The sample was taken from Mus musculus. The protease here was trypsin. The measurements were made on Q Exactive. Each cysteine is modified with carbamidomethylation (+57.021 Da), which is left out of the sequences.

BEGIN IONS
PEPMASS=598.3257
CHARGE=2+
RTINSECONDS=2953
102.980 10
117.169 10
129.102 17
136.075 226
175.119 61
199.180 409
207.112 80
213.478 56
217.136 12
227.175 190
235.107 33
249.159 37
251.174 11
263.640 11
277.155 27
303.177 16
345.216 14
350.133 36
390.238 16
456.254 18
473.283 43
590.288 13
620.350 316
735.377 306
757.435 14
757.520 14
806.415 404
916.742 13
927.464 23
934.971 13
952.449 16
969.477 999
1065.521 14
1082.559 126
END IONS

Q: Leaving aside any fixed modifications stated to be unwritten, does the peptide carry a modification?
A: Modified: yes (acetylation on K7).

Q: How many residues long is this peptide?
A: 9 residues.

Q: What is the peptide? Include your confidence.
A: ILYADFK(ac)QR
Certainty: firm
Other contenders: n/a

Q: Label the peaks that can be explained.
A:
175.119 → y1
303.177 → y2
473.283 → y3
620.350 → y4
735.377 → y5
806.415 → y6
969.477 → y7
1082.559 → y8
227.175 → b2
390.238 → b3
456.254 → y3-NH3
952.449 → y7-NH3
199.180 → a2
207.112 → YA-CO internal
235.107 → YA internal
249.159 → LY-CO internal
277.155 → LY internal
350.133 → YAD internal
136.075 → Y immonium

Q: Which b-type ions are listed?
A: b2 and b3.

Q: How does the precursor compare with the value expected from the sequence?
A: The mass error is -2.4 ppm, as the calculated m/z is 598.3271.

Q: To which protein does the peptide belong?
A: Myosin-2 (Myh2, G3UW82), residues 720 to 728 (shared; other genes: 3).